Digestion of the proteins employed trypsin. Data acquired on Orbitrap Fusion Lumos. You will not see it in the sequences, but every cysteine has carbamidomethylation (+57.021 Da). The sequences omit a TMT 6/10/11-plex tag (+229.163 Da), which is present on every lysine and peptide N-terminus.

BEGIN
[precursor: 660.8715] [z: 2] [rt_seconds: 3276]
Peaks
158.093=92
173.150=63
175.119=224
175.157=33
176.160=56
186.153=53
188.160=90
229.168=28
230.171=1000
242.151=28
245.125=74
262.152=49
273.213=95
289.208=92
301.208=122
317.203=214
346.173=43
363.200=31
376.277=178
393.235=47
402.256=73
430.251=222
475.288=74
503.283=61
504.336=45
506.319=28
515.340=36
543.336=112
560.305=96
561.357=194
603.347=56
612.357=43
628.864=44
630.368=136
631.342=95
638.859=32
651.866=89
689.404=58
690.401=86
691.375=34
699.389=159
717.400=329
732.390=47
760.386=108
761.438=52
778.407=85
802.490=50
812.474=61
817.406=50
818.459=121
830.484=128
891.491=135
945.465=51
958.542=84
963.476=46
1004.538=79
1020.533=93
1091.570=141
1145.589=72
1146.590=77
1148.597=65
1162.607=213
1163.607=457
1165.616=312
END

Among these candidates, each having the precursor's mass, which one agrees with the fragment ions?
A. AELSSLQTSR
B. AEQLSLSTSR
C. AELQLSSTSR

Choice A (AELSSLQTSR).

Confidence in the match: secure
Peak annotations:
m/z 175.119: y1
m/z 262.152: y2
m/z 363.200: y3
m/z 691.375: y6
m/z 778.407: y7
m/z 891.491: y8
m/z 1020.533: y9
m/z 301.208: b1
m/z 430.251: b2
m/z 543.336: b3
m/z 630.368: b4
m/z 717.400: b5
m/z 830.484: b6
m/z 958.542: b7
m/z 158.093: y1-NH3
m/z 245.125: y2-NH3
m/z 346.173: y3-NH3
m/z 612.357: b4-H2O
m/z 699.389: b5-H2O
m/z 812.474: b6-H2O
m/z 273.213: a1
m/z 402.256: a2
m/z 515.340: a3
m/z 689.404: a5
m/z 802.490: a6
m/z 651.866: prec-H2O++
m/z 230.171: whole tag